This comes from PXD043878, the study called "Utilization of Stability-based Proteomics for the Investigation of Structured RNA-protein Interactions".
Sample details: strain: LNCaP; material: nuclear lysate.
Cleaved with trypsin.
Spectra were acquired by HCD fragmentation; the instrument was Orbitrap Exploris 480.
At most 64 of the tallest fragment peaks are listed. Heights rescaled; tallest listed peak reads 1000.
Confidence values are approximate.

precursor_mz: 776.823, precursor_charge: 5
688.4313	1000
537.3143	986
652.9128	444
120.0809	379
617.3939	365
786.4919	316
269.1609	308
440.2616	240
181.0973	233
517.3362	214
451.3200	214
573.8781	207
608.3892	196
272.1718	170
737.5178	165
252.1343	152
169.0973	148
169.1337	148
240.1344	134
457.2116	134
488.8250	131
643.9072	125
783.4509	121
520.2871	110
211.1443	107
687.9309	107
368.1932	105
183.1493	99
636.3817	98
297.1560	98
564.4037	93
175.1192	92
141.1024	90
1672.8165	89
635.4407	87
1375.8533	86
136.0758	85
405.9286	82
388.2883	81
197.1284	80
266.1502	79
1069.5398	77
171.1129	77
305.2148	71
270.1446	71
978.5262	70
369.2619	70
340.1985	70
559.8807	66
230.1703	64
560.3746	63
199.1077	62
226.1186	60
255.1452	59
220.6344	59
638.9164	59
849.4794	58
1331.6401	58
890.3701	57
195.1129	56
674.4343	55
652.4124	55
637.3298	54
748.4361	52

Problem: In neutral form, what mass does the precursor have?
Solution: 3879.079 Da, the result of (m/z minus 1.00728) times 5.

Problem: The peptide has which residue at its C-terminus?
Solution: The residue is arginine (R).

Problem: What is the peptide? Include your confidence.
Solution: (+304.21)-K(+304.21)PAAGLSAAPVPTAPAAGAPLMDFGNDFVPPAPR
Confidence: 99%
Lower-ranked matches: n/a

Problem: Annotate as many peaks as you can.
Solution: imm(F) 120.0809, int. PA-CO 141.1024, int. PA 169.0973, int. PV-CO 169.1337, int. GL 171.1129, y1 175.1192, int. PT-H2O 181.0973, int. PL-CO 183.1493, int. PP 195.1129, int. PV 197.1284, int. PT 199.1077, int. PL 211.1443, y4^2 220.6344, int. GAP 226.1186, int. PAA 240.1344, int. PTA-H2O 252.1343, y2-NH3 255.1452, int. PPA 266.1502, y5^2 269.1609, int. PTA 270.1446, y2 272.1718, int. PAAG 297.1560, tag ion 305.2148, int. PAAGA 368.1932, b1^2 369.2619, y4 440.2616, int. PLMD 457.2116, b4^2 488.8250, b5^2 517.3362, y5-NH3 520.2871, y5 537.3143, b6^2 573.8781, b7-H2O^2 608.3892, b7^2 617.3939, y6 636.3817, b8-H2O^2 643.9072, b8^2 652.9128, b9^2 688.4313, b1 737.5178, y7 783.4509, b11^2 786.4919, y10 1069.5398, y12 1331.6401, b9 1375.8533, y15 1672.8165

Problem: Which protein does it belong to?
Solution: Reticulon-4 (RTN4, Q9NQC3), residues 58 to 91.

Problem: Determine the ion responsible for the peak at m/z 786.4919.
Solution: That peak, m/z 786.4919, is b11^2: the first 11 residues (KPAAGLSAAPV), charge 2+.